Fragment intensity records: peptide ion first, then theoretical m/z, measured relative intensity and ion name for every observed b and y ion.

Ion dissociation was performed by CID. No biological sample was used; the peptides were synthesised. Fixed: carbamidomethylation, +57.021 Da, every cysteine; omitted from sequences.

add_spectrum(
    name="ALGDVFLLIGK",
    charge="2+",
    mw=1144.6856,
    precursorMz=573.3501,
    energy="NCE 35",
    data={185.1284: (11, "b2"), 204.1343: (13, "y2"), 242.1499: (2, "b3"), 317.2183: (14, "y3"), 357.1768: (9, "b4"), 430.3024: (12, "y4"), 456.2453: (22, "b5"), 481.2895: (2, "y9^2"), 537.8315: (8, "y10^2"), 543.3865: (12, "y5"), 603.3137: (6, "b6"), 690.4549: (51, "y6"), 716.3978: (9, "b7"), 789.5233: (20, "y7"), 829.4818: (17, "b8"), 904.5502: (8, "y8"), 942.5659: (28, "b9"), 961.5717: (100, "y9"), 999.5873: (3, "b10")}
)

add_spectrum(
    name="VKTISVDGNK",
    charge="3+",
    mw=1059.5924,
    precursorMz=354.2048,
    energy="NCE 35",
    data={159.5922: (3, "y3^2"), 217.1057: (13, "y4^2"), 228.1707: (4, "b2"), 261.1557: (1, "y2"), 265.1708: (7, "b5^2"), 266.6399: (27, "y5^2"), 310.1559: (12, "y6^2"), 314.7050: (17, "b6^2"), 318.1772: (18, "y3"), 329.2183: (2, "b3"), 372.2185: (15, "b7^2"), 417.2218: (9, "y8^2"), 433.2041: (100, "y4"), 442.3024: (7, "b4"), 481.2693: (17, "y9^2"), 529.3344: (20, "b5"), 532.2725: (16, "y5"), 619.3046: (4, "y6"), 628.4028: (5, "b6")}
)

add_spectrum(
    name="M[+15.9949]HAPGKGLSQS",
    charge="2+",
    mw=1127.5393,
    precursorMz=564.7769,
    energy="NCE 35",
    data={285.1016: (35, "b2"), 319.6576: (1, "b6^2"), 321.1405: (3, "y3"), 338.6848: (1, "y7^2"), 356.1387: (62, "b3"), 453.1915: (1, "b4"), 491.2460: (7, "y5"), 510.2129: (8, "b5"), 512.2557: (25, "b10^2"), 638.3079: (3, "b6"), 676.3624: (2, "y7"), 773.4152: (100, "y8"), 808.4134: (10, "b8"), 844.4523: (39, "y9"), 895.4454: (3, "b9")}
)

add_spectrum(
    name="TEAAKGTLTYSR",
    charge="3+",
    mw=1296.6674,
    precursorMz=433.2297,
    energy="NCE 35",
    data={213.1108: (1, "y3^2"), 231.0975: (14, "b2"), 262.1510: (2, "y2"), 263.6346: (2, "y4^2"), 302.1347: (1, "b3"), 373.1718: (2, "b4"), 386.7136: (2, "b8^2"), 425.2143: (5, "y3"), 463.2587: (2, "y8^2"), 498.7773: (4, "y9^2"), 526.2620: (7, "y4"), 534.2958: (100, "y10^2"), 598.8171: (4, "y11^2"), 772.4199: (1, "b8")}
)

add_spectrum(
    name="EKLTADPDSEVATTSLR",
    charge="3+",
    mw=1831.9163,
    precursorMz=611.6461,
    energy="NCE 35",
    data={258.1448: (1, "b2"), 288.2030: (6, "y2"), 289.1689: (1, "y5^2"), 371.2289: (2, "b3"), 374.2216: (2, "y7^2"), 375.2350: (20, "y3"), 438.7429: (1, "y8^2"), 472.2766: (2, "b4"), 476.2827: (29, "y4"), 479.2298: (2, "b9^2"), 482.2589: (4, "y9^2"), 539.7724: (2, "y10^2"), 543.3137: (21, "b5"), 577.3304: (61, "y5"), 588.2988: (14, "y11^2"), 593.2853: (100, "b11^2"), 628.8039: (40, "b12^2"), 645.8123: (2, "y12^2"), 648.3675: (77, "y6"), 658.3406: (10, "b6"), 679.3277: (22, "b13^2"), 681.3308: (2, "y13^2"), 729.8516: (12, "b14^2"), 731.8546: (2, "y14^2"), 747.4359: (16, "y7"), 755.3934: (4, "b7"), 773.3676: (6, "b15^2"), 788.3967: (5, "y15^2"), 829.9096: (4, "b16^2"), 852.4442: (4, "y16^2"), 870.4203: (5, "b8"), 876.4785: (2, "y8"), 957.4524: (2, "b9"), 963.5106: (1, "y9"), 1086.4950: (12, "b10"), 1185.5634: (2, "b11")}
)

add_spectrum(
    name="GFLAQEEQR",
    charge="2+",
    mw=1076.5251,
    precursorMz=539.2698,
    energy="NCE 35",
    data={175.1190: (8, "y1"), 205.0972: (19, "b2"), 303.1775: (16, "y2"), 318.1812: (48, "b3"), 345.1643: (5, "y5^2"), 380.6828: (2, "y6^2"), 389.2183: (34, "b4"), 432.2201: (24, "y3"), 437.2249: (79, "y7^2"), 510.7591: (7, "y8^2"), 517.2769: (21, "b5"), 561.2627: (51, "y4"), 646.3195: (12, "b6"), 689.3213: (80, "y5"), 760.3584: (100, "y6"), 775.3621: (11, "b7"), 873.4424: (23, "y7"), 903.4207: (15, "b8")}
)